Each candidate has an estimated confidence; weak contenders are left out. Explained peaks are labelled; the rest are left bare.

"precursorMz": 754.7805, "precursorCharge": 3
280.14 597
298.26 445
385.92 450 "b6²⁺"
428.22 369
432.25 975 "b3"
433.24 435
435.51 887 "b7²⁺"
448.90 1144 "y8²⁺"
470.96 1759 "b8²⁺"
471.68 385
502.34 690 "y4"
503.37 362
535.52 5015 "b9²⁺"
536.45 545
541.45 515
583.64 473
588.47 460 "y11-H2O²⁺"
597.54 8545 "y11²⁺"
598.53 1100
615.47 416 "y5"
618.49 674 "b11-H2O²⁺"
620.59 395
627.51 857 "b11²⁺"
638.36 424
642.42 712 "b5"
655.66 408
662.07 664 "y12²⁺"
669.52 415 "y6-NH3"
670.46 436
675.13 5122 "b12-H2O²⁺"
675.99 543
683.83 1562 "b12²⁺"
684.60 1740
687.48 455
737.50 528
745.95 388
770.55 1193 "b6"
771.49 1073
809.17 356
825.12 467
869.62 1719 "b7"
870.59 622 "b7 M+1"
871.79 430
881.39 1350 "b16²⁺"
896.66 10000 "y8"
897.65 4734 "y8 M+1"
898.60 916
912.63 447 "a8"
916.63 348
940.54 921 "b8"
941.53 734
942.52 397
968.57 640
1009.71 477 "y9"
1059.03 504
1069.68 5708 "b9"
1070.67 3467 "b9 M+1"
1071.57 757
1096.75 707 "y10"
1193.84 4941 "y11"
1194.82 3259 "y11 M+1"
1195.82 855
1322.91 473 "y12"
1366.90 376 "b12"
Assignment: RFQPIQVAEPSIPLAIEILK (confidence 99%)
Theoretical neutral mass: 2261.3147 Da; Precursor error: +2.2 ppm; Bonds covered: 11 of 19; Stretches of unproven order: R1-Q3, P4-I5, P13-A15, E17-K20

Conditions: Biological source: Cutibacterium granulosum DSM 20700. Protein digestion was performed with trypsin. The instrument in this experiment was Orbitrap Fusion Lumos; ions were fragmented by CID. Fragment masses are of low resolution, good to about 0.5 m/z.